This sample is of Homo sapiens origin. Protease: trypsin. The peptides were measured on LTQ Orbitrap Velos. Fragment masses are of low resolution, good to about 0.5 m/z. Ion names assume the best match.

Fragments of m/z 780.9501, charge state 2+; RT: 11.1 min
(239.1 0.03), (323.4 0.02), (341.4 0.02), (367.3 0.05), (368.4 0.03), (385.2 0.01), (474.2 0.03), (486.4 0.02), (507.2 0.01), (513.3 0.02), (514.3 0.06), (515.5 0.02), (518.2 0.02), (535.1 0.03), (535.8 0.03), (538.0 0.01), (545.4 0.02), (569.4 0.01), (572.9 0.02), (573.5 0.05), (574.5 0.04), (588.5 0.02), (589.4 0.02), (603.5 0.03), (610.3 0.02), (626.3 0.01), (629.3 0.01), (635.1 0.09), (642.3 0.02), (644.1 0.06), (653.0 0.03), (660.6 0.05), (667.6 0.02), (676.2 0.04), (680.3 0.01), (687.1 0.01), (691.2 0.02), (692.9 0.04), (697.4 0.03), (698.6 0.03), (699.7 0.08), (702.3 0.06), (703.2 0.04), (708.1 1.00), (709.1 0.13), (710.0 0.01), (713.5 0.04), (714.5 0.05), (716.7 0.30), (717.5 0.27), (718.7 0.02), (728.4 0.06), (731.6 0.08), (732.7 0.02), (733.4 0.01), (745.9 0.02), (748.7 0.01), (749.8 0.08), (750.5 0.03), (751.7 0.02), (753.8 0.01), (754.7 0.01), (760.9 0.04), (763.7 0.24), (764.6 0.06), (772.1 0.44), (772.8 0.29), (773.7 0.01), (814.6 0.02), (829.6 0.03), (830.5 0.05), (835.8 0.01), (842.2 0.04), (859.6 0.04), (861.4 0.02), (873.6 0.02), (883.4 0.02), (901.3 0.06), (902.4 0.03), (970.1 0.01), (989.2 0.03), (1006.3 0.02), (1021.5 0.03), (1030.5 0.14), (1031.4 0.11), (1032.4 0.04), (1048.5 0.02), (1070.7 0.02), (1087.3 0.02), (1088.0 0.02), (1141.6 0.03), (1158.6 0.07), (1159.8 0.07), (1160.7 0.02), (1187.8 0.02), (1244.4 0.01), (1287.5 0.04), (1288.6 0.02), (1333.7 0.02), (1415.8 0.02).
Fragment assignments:
| m/z | ion |
|---|---|
| 859.6 | y7+ |
| 474.2 | b4+ |
| 573.5 | b5+ +V |
| 702.3 | b6+ +E |
| 830.5 | b7+ +K |
| 901.3 | b8+ +A |
| 1030.5 | b9+ +E |
| 1158.6 | b10+ +Q |
| 708.1 | b12++ +QK |
| 513.3 | y4-H2O+ |
| 514.3 | y4-NH3+ |
| 713.5 | y6-H2O+ |
| 883.4 | b8-H2O+ |
| 1141.6 | b10-NH3+ |
| 772.1 | parent-H2O++ |
| 515.5 | y4-NH3+ iso1 |
| 902.4 | b8+ iso1 |
| 1031.4 | b9+ iso1 |
Suggested sequence: ARFVVEKAEQQKK
Chance of being right: 0.99
Runners-up: -
Modifications: none; Elemental formula: C69H117N21O20; Calculated monoisotopic mass: 1559.8784 Da; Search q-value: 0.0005; Source protein: Prohibitin 1 (PHB1, P35232); Position in protein: 196-208; Precursor neutral mass: 1559.886 Da; Stretches of unproven order: A1-V4, Q11-K12